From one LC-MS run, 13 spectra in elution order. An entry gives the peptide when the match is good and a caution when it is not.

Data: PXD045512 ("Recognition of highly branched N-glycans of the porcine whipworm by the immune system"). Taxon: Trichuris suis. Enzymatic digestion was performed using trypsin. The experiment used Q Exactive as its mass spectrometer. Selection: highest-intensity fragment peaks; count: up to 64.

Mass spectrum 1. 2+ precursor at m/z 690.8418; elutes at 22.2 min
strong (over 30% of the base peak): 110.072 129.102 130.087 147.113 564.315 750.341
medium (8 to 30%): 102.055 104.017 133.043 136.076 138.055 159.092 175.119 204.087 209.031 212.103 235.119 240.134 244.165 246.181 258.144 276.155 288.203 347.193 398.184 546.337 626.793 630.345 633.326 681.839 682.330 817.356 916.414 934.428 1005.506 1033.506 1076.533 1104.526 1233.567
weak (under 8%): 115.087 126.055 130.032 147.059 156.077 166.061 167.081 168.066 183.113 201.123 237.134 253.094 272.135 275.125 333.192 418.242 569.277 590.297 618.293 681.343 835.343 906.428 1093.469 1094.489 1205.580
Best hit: LSYRDDPSVAEK as its M+1 isotope
Probability correct: 99%
Share of listed intensity explained: 49%
Peak assignments:
y1-H2O 129.102
b6 750.341
y1 147.113
y1-NH3 130.087
y6 630.345
y3 347.193
y2-H2O 258.144
b8 934.428
y2 276.155
b10 1104.526
b8-H2O 916.414
precursor-NH3^2 681.839
b11 1233.567
b9 1033.506
Imm-E 102.055
a9 1005.506
Imm-Y 136.076
a10 1076.533
a11 1205.580
b2 201.123
b5-NH3 618.293
a8 906.428
precursor-H2O^2 681.343
b2-H2O 183.113

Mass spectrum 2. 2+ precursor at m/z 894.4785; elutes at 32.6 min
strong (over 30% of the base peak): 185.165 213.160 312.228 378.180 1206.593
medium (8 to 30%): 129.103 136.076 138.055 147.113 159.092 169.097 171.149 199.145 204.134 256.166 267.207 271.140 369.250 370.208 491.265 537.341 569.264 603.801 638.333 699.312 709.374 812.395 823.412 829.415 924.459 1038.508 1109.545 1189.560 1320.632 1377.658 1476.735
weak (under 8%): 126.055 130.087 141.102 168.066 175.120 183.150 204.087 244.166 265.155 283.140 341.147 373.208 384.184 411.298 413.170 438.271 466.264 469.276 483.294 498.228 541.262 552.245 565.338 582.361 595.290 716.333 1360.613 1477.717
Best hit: VIVVGNPANTNAFIC[+71.0371]GK
Probability correct: 90%
Precursor error: +1.4 ppm
Share of listed intensity explained: 78%
Peak assignments:
b2 213.160
y11 1206.593
b3 312.228
y3 378.180
a2 185.165
y1-H2O 129.103
y13 1377.658
y9 1038.508
y5 638.333
y11^2 603.801
y4 491.265
int. VV-CO 171.149
y8 924.459
y7 823.412
y6 709.374
int. VV 199.145
y11-NH3 1189.560
int. PA 169.097
y2 204.134
y1 147.113
y10 1109.545
y12 1320.632
int. PANTNA 569.264
y14 1476.735
int. VVGN 370.208
int. VGN 271.140
int. IVVG 369.250
int. VVG 256.166
int. NPA 283.140
y11-NH3^2 595.290
b4 411.298
b6 582.361
y1-NH3 130.087
int. PANTN 498.228
b6-NH3 565.338
int. PA-CO 141.102

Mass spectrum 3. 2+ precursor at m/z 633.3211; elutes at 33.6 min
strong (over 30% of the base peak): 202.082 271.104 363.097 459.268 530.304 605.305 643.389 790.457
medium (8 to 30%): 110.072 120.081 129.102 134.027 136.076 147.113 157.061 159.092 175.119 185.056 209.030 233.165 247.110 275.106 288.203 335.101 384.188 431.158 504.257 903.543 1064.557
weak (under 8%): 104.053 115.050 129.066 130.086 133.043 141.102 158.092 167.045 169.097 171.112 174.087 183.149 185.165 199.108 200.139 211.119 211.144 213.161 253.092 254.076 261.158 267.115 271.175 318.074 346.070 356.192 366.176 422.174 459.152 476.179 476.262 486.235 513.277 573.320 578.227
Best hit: SN[+0.9840]C[+57.0215]LFIAGNLR
Probability correct: 99%
Precursor error: +3.3 ppm
Share of listed intensity explained: 51%
Peak assignments:
y7 790.457
y6 643.389
y5 530.304
b3 363.097
y4 459.268
Imm-F 120.081
y8 903.543
y1 175.119
a3 335.101
b2-H2O 185.056
int. LF-CO 233.165
y2 288.203
int. LF 261.158
b3-NH3 346.070
int. IAGN 356.192
y5-NH3 513.277
b4-NH3 459.152
y1-NH3 158.092
y2-NH3 271.175
int. AG 129.066
b4 476.179
Imm-C(cam) 133.043

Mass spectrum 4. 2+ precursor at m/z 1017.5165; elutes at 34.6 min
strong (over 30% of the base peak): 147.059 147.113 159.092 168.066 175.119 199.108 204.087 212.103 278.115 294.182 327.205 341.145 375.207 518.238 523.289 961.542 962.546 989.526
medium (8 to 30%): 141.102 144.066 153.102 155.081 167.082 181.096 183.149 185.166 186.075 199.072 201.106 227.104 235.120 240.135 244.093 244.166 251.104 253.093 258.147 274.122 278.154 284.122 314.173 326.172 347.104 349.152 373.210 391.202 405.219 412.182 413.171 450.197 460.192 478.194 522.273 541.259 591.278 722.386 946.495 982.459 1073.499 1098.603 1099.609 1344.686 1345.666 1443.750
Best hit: GGYAEIVN[+0.9840]MHPEVLTQFK
Probability correct: 65%
Close rivals: GGYAEIVNMHPEVLTQFK as its M+1 isotope, 25%
Peak assignments for the first candidate:
y1 147.113
y8+i 962.546
y8 961.542
b3 278.115
y4 523.289
y2 294.182
y11 1344.686
b5 478.194
y12 1443.750
b4 349.152
y9+i 1099.609
y3-NH3 405.219
a5 450.197
int. PEV 326.172
b6 591.278
y9 1098.603
int. AEI 314.173

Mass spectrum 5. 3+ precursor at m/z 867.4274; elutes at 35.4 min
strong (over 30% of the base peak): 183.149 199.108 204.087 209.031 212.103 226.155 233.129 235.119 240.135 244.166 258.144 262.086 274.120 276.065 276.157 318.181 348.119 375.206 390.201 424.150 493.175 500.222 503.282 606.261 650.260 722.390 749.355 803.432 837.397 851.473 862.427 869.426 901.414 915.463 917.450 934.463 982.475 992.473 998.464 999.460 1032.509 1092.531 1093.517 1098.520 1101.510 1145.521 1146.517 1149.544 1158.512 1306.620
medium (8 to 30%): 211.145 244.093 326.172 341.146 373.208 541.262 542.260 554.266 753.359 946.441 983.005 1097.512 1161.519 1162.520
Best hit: TSIPHGYLSTHVDVTEIVNEMEK as its M+1 isotope
Probability correct: 85%
Share of listed intensity explained: 14%
Peak assignments:
y11 1306.620
y9 1092.531
b19^2 1032.509
y2-H2O 258.144
y6 749.355
y2 276.157
y7 862.427
b16^2 869.426
y20^2 1149.544

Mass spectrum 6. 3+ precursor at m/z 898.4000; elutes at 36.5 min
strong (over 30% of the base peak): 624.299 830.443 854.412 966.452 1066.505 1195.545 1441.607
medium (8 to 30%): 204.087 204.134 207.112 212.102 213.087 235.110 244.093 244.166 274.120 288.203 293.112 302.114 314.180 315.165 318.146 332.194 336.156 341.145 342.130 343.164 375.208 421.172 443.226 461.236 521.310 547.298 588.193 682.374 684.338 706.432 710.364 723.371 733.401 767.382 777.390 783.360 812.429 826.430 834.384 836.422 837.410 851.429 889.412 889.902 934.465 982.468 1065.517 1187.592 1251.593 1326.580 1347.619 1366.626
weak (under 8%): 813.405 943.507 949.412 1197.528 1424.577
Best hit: RYNLYGSPDEMDWVDQVYEQGK as its M+1 isotope
Probability correct: 99%
Share of listed intensity explained: 58%
Peak assignments:
b12 1441.607
y8 966.452
b7 854.412
y5 624.299
b9 1066.505
b10 1195.545
b5 710.364
y9 1065.517
y4 461.236
y3 332.194
y2 204.134
int. PDE 342.130
y6 723.371
y3-NH3 315.165
int. PD 213.087
b4 547.298
int. DW-CO 274.120
int. DQ 244.093
y4-H2O 443.226
int. VDQ 343.164
b6 767.382
y7 851.429
y10 1251.593
int. DW 302.114
int. YE 293.112
b11 1326.580
y11 1366.626
int. YEQ 421.172
b12-NH3 1424.577

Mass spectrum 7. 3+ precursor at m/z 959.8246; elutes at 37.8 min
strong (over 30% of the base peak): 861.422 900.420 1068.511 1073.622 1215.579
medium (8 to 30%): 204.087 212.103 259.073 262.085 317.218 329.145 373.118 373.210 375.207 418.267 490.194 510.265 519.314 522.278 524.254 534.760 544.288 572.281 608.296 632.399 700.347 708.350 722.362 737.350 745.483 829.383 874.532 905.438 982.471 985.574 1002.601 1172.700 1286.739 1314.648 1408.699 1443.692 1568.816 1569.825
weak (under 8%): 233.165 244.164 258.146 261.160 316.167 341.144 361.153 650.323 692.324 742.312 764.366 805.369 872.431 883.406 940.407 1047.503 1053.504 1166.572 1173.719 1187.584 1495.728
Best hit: YSAIHQEAPAFVEM[+15.9949]NVAQEILTTGIK as its M+1 isotope
Probability correct: 99%
Share of listed intensity explained: 60%
Peak assignments:
y10 1073.622
b8 900.420
b11 1215.579
b10 1068.511
y5 519.314
y6 632.399
b12 1314.648
y8 874.532
y4 418.267
b7 829.383
y7 745.483
y12 1286.739
b13 1443.692
y3 317.218
y11 1172.700
b6 700.347
b11^2 608.296
b5 572.281
int. M[+15.9949]N 262.085
a5 544.288
int. VEM[+15.9949]N 490.194
int. QEA 329.145
b10^2 534.760
int. LTTG 373.210
a11 1187.584
int. PAF 316.167
int. M[+15.9949]NV 361.153
a8 872.431

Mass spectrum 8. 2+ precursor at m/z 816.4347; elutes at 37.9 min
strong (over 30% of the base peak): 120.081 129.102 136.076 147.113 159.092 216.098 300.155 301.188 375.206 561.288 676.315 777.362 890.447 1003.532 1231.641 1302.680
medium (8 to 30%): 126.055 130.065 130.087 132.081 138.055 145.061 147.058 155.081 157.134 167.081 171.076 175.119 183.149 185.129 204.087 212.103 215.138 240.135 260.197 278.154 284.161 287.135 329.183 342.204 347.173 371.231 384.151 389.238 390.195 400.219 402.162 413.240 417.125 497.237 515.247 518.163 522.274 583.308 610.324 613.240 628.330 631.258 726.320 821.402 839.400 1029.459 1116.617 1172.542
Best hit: SGAIADLLLTDGDEIK as its M+1 isotope
Probability correct: 99%
Share of listed intensity explained: 59%
Peak assignments:
b3 216.098
y8 890.447
y1-H2O 129.102
y7 777.362
y5 561.288
y9 1003.532
y1 147.113
y12 1302.680
y6 676.315
y11 1231.641
a4 301.188
int. IAD 300.155
b2 145.061
b4 329.183
y1-NH3 130.087
b6 515.247
b6-H2O 497.237
y10 1116.617
b7 628.330
int. AI-CO 157.134
y2 260.197
y3-H2O 371.231
int. IADL 413.240
b7-H2O 610.324
int. AI 185.129
int. LT 215.138
int. DLL 342.204
b5 400.219
y3 389.238
int. DGDE 417.125

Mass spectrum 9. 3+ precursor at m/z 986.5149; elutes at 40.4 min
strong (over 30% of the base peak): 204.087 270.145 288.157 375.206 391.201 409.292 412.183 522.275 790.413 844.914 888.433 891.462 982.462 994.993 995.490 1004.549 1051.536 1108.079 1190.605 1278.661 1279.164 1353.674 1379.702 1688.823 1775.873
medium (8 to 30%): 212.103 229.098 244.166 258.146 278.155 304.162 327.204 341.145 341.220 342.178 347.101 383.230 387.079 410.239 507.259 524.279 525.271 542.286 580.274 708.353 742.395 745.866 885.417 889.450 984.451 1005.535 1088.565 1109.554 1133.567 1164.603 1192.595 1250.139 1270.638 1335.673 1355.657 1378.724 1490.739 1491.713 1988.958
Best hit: TVSLGGNLLLNVSPTHYGEITPIFEER as its M+1 isotope
Probability correct: 85%
Close rivals: TVSLGGN[+0.9840]LLLNVSPTHYGEITPIFEER, 10%
Share of listed intensity explained: 61%
Peak assignments for the first candidate:
y10 1190.605
y6 790.413
y14 1688.823
y11 1353.674
y23^2+i 1279.164
b3-H2O 270.145
y18^2 1051.536
y17^2+i 995.490
y7 891.462
y15 1775.873
b3 288.157
y15^2 888.433
y19^2 1108.079
y8 1004.549
y14^2 844.914
y23^2 1278.661
y17^2 994.993
y2 304.162
y25^2 1378.724
y12 1490.739
int. LGGN 342.178
y4 580.274
y12^2 745.866
int. LNV 327.204
y22^2 1250.139
y17 1988.958
y9 1133.567
y20^2 1164.603
b4-H2O 383.230
b8 742.395
y11-H2O 1335.673
int. SLG 258.146
int. NLL 341.220

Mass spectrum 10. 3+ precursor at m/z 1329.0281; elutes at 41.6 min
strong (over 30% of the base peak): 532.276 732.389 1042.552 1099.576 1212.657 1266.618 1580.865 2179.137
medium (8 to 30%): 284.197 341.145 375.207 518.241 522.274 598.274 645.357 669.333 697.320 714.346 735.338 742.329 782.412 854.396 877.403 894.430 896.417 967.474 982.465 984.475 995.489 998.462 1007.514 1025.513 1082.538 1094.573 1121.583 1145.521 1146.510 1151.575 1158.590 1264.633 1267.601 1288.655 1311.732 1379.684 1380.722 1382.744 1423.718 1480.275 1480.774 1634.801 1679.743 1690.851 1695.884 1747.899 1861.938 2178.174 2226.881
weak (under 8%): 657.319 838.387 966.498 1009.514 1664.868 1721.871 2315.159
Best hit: LAVSGDNGPTIIGDVFIHPSAQ[+0.9840]VDPTAVIGPNVSIGNDVK
Probability correct: 80%
Close rivals: LAVSGDNGPTIIGDVFIHPSAQVDPTAVIGPNVSIGNDVK as its M+1 isotope, 5%
Peak assignments for the first candidate:
y11 1099.576
y16 1580.865
y12 1212.657
y10 1042.552
y7 732.389
y5 532.276
y22 2179.137
y29^2 1480.774
y13 1311.732
y17 1695.884
y6 645.357
b11 1025.513
y16-NH3^2 782.412
b8-NH3 697.320
b38-NH3^2 1861.938
b11-H2O 1007.514
y25^2 1288.655
y14 1382.744
y11-NH3 1082.538
b8 714.346
b12-NH3 1121.583
b3 284.197
y23^2 1158.590
b10-H2O 894.430
y34^2 1721.871
b7 657.319
y33^2 1664.868

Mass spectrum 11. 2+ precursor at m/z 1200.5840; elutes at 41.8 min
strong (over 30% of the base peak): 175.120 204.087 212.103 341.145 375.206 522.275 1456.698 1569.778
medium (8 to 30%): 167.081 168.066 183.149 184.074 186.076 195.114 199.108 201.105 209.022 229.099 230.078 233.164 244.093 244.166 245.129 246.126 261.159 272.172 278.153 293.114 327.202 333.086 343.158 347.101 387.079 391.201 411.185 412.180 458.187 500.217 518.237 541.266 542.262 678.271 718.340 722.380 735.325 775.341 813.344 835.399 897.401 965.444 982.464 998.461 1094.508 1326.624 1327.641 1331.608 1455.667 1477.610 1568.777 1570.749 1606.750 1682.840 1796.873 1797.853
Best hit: FINDLDIIEN[+0.9840]TIYFTHSSTR
Probability correct: 55%
Close rivals: FINDLDIIENTIYFTHSSTR as its M+1 isotope, 10%
Peak assignments for the first candidate:
b3 375.206
y13 1569.778
y1 175.120
y12 1456.698
y8 998.461
y15 1797.853
int. NDLD 458.187
y11 1327.641
y14 1682.840
a2 233.164
y7 835.399
b15-NH3 1796.873
b6 718.340
b2 261.159
y9-NH3 1094.508

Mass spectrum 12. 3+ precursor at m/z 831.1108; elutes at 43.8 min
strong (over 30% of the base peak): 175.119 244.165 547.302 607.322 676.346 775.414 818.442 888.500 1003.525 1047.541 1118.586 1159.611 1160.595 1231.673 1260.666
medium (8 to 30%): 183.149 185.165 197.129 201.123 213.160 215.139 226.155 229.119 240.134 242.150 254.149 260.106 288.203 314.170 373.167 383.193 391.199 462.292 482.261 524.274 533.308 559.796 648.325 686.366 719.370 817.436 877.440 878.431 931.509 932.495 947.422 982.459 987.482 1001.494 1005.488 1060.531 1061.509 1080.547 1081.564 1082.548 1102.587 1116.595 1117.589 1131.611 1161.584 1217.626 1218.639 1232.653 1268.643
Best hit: LQVEHPITEAITGVDLVQ[+0.9840]QMIR
Probability correct: 95%
Precursor error: -1.9 ppm
Share of listed intensity explained: 59%
Peak assignments:
y8 1003.525
b10 1118.586
y6 775.414
y5 676.346
y10 1159.611
y7 888.500
y11 1260.666
y1 175.119
y4 547.302
b11 1231.673
b5 607.322
b9 1047.541
int. VE-CO 201.123
b10^2 559.796
int. VE 229.119
y9 1102.587
b2 242.150
y20-H2O^2 1116.595
y2 288.203
b6-H2O 686.366
b9^2 524.274
int. IT 215.139
int. LV 213.160
int. IT-H2O 197.129
int. EAI 314.170
int. QM 260.106
int. LV-CO 185.165

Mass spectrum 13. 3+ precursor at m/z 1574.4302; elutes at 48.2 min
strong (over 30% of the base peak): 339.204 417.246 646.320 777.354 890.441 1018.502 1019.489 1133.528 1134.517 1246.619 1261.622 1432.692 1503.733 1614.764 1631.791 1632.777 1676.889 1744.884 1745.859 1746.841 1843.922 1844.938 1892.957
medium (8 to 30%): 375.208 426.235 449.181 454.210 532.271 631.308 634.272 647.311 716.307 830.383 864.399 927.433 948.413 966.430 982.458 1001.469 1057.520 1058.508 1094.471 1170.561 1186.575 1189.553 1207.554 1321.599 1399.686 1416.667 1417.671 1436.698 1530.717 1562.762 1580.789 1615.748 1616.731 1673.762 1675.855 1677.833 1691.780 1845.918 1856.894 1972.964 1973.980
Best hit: EGVWFDMTQLNLQQ[+0.9840]PLQYEAQNLEVLQAWIDQIMNDEIR as its M+1 isotope
Probability correct: 35%
Close rivals: EGVWFDMTQLNLQ[+0.9840]QPLQYEAQNLEVLQAWIDQIMNDEIR as its M+1 isotope, 25%; EGVWFDMTQLNLQQPLQYEAQNLEVLQ[+0.9840]AWIDQIMNDEIR as its M+1 isotope, 15%; EGVWFDMTQLNLQQPLQYEAQNLEVLQAWIDQIMNDEIR as its M+2 isotope, 5%
Peak assignments for the first candidate:
y11 1432.692
y9 1133.528
y12 1503.733
y6 777.354
y10 1246.619
y14 1744.884
y8 1018.502
y7 890.441
y15+i 1844.938
y13 1631.791
y5 646.320
y3 417.246
y13-NH3 1614.764
int. PLQ 339.204
y15 1843.922
y16+i 1973.980
b6-H2O 716.307
b10-H2O 1189.553
b12-NH3 1417.671
b14 1691.780
b10 1207.554
int. PLQYE 631.308
b12-H2O 1416.667
y8-NH3 1001.469
y16 1972.964
y4 532.271
b11 1321.599
b14-H2O 1673.762
b9 1094.471
b4-H2O 454.210
int. WFD 449.181